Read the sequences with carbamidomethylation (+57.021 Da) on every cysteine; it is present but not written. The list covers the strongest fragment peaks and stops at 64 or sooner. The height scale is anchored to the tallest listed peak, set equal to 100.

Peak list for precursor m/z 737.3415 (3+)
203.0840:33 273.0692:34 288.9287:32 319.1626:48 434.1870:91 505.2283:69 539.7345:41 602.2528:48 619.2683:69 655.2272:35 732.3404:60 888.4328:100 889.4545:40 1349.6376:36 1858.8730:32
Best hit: IPNKEEYMADMGVLNAN[Deamidated]GDK
ID confidence: 0.90
Mods: deamidation on N17 | Chemical formula: C93H148N24O34S2 | Calculated mass: 2209.0031 Da | Error: -0.2 ppm | Matched intensity: 67% | Cleavages seen: 6 of 19 | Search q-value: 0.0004 | Protein match: Aconitate hydratase B (acnB, Q1LCH1) | Location: 822-841 | Taxon: Cupriavidus metallidurans | Measured neutral mass: 2209.003 Da | Order not fixed by the main ion series: I1-M11, G12-V13, G18-K20
Peak annotations:
203.0840 33 MA internal
273.0692 34 n/a
288.9287 32 n/a
319.1626 48 y3
434.1870 91 y4
505.2283 69 y5
539.7345 41 n/a
602.2528 48 y6-NH3
619.2683 69 y6
655.2272 35 n/a
732.3404 60 y7
888.4328 100 y9
889.4545 40 n/a
1349.6376 36 n/a
1858.8730 32 n/a

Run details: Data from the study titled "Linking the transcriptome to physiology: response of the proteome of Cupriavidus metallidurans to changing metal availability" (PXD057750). Sample origin: Cupriavidus metallidurans CH34. Recorded for this sample: medium: Tris-buffered mineral salt medium with sodium gluconate. The proteins underwent trypsin digestion. Setup: Orbitrap Exploris 480, HCD.